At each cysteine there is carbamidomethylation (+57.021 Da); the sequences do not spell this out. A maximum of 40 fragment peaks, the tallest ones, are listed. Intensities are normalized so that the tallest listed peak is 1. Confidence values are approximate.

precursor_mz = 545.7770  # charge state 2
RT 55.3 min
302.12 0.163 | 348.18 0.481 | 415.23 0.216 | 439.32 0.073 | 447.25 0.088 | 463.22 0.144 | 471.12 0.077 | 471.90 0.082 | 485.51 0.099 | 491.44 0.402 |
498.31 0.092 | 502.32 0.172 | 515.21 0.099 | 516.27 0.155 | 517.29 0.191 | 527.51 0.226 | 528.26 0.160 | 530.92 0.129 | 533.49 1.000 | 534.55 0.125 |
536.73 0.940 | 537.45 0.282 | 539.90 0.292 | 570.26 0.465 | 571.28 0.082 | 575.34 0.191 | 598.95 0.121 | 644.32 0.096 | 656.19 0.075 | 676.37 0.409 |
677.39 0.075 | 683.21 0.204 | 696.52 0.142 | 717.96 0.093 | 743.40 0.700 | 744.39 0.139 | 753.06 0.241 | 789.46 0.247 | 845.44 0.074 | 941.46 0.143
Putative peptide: DGELTKVPTM (0.99)
Mods: none
Formula: C46H79N11O17S
Theoretical neutral mass: 1089.5376 Da
Error: +1.7 ppm
Explained intensity: 46%
Backbone bonds with an ion: 6 of 9
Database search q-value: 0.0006
Taxon: Homo sapiens
Residues the ladder does not order: D1-E3, P8-T9
What each peak is: 302.12: b3, 348.18: y3, 415.23: b4, 447.25: y4, 471.12: b9++, 498.31: b5-H2O, 516.27: b5, 536.73: prec-H2O++, 575.34: y5, 644.32: b6, 676.37: y6, 677.39: y6 13C, 743.40: b7, 744.39: b7 13C, 789.46: y7, 941.46: b9

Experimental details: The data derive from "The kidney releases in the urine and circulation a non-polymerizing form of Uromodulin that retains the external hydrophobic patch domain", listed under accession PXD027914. The sample comes from Homo sapiens. Experimental condition: method: Orbitrap Fusion Lumos, chymotrypsin digest, CID. Protease: chymotrypsin. Peptides were fragmented with CID. Fragment m/z values are accurate only to about 0.5.